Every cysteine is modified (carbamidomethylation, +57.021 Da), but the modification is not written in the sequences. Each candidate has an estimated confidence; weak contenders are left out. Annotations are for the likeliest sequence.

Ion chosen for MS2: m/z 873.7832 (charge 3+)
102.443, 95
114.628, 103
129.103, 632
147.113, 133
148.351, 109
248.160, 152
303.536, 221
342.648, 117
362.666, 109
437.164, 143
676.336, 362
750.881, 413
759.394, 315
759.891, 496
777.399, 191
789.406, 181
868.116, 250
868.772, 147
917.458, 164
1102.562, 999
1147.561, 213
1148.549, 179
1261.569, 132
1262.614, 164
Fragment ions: 129.103 (y1-H2O); 147.113 (y1); 248.160 (y2); 750.881 (b13-NH3^2+); 759.394 (b13^2+); 759.891 (b13^2+ iso1); 777.399 (y7); 789.406 (b7); 868.116 (precursor-NH3^3+); 917.458 (b8); 1102.562 (y10); 1147.561 (b10)
Best candidate: RGSFNNLQTENKKPEVTPTETTK
Certainty: fairly confident, 90%
Next best: none found
Modifications: none
Chemical formula: C111H183N33O40
Calculated mass: 2618.3300 Da
Share of listed intensity explained: 69%
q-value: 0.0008
Species: Anncaliia algerae
Stretches of unproven order: R1-L7, T9-E10, N11-K13, P14-V16, T17-T21

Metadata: The specimen is from Anncaliia algerae. Sample details: material: purified polar tubes from germinated spores; extract: total extract: 2.5% SDS with 100 mM DTT. Protein cleavage by trypsin. The instrument in this experiment was Q Exactive HF; ions were fragmented by HCD.